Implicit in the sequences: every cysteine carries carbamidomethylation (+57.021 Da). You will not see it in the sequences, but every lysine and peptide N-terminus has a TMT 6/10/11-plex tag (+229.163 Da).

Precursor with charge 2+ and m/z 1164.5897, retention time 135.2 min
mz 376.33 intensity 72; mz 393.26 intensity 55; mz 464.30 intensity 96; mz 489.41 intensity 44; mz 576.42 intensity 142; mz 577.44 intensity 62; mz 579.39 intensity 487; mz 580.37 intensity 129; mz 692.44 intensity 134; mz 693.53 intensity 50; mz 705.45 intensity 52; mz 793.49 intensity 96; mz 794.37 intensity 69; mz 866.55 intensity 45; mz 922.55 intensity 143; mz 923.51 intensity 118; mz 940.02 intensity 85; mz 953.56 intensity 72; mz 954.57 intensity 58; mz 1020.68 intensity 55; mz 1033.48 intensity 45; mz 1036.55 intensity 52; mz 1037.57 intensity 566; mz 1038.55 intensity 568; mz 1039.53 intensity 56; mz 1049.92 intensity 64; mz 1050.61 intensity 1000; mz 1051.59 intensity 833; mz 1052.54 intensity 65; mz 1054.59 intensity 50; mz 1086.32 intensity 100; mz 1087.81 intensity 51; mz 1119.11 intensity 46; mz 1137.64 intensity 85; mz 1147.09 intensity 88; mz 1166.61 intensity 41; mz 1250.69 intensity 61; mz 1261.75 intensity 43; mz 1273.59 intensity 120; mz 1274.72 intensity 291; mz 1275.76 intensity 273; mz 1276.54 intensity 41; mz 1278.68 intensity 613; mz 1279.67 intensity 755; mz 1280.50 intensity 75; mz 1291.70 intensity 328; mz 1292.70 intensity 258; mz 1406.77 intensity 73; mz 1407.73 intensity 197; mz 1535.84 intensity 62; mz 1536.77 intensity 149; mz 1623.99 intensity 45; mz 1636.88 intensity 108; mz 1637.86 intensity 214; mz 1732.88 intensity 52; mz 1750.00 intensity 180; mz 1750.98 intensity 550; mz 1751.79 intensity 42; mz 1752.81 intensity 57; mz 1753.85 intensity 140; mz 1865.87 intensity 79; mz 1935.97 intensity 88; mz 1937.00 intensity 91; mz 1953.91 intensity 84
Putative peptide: unknown

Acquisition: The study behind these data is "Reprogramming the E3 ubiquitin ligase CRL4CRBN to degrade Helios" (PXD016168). The sample comes from Homo sapiens. Conditions of this sample: run type: fraction series; strain: Jurkat; material: cells; health: T-cell acute lymphoblastic leukemia cell line; time: 4 hours; tmt channels: vehicle (DMSO) x3, ALV1 1 µM, ALV2 1 µM; fraction: 15. Enzymatic digestion was performed using trypsin. Acquired on Orbitrap Fusion Lumos with CID. Fragments were measured at unit resolution, so match them within 0.5 m/z.